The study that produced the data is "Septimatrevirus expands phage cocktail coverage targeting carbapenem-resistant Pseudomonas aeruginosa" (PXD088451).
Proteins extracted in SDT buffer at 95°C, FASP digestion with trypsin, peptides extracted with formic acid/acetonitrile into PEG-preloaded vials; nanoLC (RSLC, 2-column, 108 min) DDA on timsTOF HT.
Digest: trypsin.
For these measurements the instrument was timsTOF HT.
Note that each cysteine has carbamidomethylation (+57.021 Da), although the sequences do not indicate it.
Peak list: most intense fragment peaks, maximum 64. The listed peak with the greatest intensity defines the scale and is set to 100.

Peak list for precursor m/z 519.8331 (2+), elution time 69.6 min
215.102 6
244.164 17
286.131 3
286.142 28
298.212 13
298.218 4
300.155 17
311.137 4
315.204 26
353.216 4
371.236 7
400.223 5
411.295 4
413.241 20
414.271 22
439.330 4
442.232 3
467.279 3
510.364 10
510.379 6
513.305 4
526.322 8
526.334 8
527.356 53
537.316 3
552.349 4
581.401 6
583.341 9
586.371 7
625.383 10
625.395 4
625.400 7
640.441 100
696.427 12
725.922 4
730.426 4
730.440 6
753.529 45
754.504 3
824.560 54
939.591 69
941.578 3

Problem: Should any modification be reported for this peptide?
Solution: No reportable modification.

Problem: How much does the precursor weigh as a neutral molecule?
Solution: 1037.652 Da = 2 × (m/z − 1.00728).

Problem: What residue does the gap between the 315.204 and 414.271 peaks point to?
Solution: Difference 99.067, in line with valine (V) (residue mass 99.068).

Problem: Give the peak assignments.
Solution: y2+ at 244.164; y3+ at 315.204; y4+ at 414.271; y5+ at 527.356; y6+ at 640.441; y7+ at 753.529; y8+ at 824.560; y9+ at 939.591; b2+ at 215.102; b3+ at 286.142; b6+ at 625.395; int ALL at 298.212; int DAL at 300.155; int ALLI at 411.295; int DALL at 413.241; int LLIV at 439.330

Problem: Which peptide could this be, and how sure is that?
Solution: VDALLIVAPK
Assignment confidence: 99%